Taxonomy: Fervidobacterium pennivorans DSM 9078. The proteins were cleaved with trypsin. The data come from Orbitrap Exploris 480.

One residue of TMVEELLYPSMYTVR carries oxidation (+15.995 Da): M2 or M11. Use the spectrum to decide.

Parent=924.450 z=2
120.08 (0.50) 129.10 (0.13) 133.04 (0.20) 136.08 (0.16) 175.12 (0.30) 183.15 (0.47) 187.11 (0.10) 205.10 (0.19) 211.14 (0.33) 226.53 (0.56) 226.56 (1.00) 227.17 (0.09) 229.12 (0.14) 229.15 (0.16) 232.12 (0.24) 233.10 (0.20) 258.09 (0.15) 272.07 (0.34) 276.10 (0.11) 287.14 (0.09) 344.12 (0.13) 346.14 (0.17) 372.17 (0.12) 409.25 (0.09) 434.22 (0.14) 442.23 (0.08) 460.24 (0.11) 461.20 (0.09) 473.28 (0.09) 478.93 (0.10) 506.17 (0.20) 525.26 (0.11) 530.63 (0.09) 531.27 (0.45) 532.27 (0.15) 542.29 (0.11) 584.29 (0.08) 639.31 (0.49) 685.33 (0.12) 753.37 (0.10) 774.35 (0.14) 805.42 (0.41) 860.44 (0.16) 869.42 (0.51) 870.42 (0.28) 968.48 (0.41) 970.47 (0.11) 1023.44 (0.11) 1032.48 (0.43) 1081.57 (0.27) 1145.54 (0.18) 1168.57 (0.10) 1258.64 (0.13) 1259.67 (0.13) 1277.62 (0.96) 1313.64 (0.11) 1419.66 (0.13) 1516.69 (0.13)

The ions b2 at 233.10, y7 at 869.42 and y8 at 1032.48 fit M11 and not M2. It is on M11, making the peptide TMVEELLYPSM[+15.9949]YTVR.

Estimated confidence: very strong, 99%
Explained peaks:
ion	m/z
immonium Y	136.08
y1	175.12
a2	205.10
b2	233.10
b4	461.20
y5	685.33
y7	869.42
y8-CH4SO	968.48
y8	1032.48
y9-CH4SO	1081.57
b10-H2O	1145.54
y10	1258.64